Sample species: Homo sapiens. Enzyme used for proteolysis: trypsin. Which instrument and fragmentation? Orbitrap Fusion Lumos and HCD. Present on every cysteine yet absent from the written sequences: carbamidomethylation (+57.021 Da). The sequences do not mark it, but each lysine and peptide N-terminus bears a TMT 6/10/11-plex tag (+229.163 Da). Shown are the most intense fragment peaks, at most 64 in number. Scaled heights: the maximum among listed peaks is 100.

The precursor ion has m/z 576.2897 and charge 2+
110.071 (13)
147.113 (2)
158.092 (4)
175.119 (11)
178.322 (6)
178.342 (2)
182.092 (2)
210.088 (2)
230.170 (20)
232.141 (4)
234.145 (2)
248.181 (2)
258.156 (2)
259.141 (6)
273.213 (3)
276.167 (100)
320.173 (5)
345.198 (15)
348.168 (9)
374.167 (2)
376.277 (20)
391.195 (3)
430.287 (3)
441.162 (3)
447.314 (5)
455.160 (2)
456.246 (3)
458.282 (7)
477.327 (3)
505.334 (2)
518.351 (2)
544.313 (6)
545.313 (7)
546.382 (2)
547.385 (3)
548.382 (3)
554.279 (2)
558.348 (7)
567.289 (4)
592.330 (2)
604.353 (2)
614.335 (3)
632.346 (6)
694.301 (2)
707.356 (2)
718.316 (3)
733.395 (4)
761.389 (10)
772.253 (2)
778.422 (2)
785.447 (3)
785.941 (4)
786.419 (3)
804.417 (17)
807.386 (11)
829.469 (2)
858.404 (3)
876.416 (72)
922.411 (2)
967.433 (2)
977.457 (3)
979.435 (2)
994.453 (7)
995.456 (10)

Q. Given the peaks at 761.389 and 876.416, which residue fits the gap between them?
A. Difference 115.027, in line with aspartate (D) (residue mass 115.027).

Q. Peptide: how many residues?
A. Length: 8 residues.

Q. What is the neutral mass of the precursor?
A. 1150.565 Da, where the mass equals 2 times (m/z − 1.00728).

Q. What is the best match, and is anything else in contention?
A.
1. DLSSEDTR 0.99

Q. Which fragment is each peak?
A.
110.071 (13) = unknown
147.113 (2) = unknown
158.092 (4) = y1-NH3+
175.119 (11) = y1+
178.322 (6) = unknown
178.342 (2) = unknown
182.092 (2) = unknown
210.088 (2) = unknown
230.170 (20) = tag ion
232.141 (4) = unknown
234.145 (2) = unknown
248.181 (2) = unknown
258.156 (2) = y2-H2O+
259.141 (6) = y2-NH3+
273.213 (3) = unknown
276.167 (100) = y2+
320.173 (5) = unknown
345.198 (15) = b1+
348.168 (9) = unknown
374.167 (2) = y3-NH3+
376.277 (20) = unknown
391.195 (3) = y3+
430.287 (3) = a2+
441.162 (3) = unknown
447.314 (5) = unknown
455.160 (2) = unknown
456.246 (3) = unknown
458.282 (7) = b2+
477.327 (3) = unknown
505.334 (2) = unknown
518.351 (2) = unknown
544.313 (6) = unknown
545.313 (7) = b3+
546.382 (2) = unknown
547.385 (3) = unknown
548.382 (3) = unknown
554.279 (2) = unknown
558.348 (7) = unknown
567.289 (4) = parent-H2O++
592.330 (2) = unknown
604.353 (2) = a4+
614.335 (3) = b4-H2O+
632.346 (6) = b4+
694.301 (2) = y6+
707.356 (2) = unknown
718.316 (3) = unknown
733.395 (4) = a5+
761.389 (10) = b5+
772.253 (2) = unknown
778.422 (2) = unknown
785.447 (3) = unknown
785.941 (4) = unknown
786.419 (3) = unknown
804.417 (17) = unknown
807.386 (11) = y7+
829.469 (2) = unknown
858.404 (3) = b6-H2O+
876.416 (72) = b6+
922.411 (2) = unknown
967.433 (2) = unknown
977.457 (3) = b7+
979.435 (2) = unknown
994.453 (7) = unknown
995.456 (10) = unknown

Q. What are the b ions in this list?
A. b1, b2, b3, b4, b5, b6 and b7.

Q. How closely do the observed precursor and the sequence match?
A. The error is -1.8 ppm, given a calculated m/z of 576.2907.

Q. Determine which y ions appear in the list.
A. y1, y2, y3, y6 and y7.

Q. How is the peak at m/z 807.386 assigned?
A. The signal at m/z 807.386 corresponds to y7+, namely the last 7 residues (LSSEDTR), charge 1+.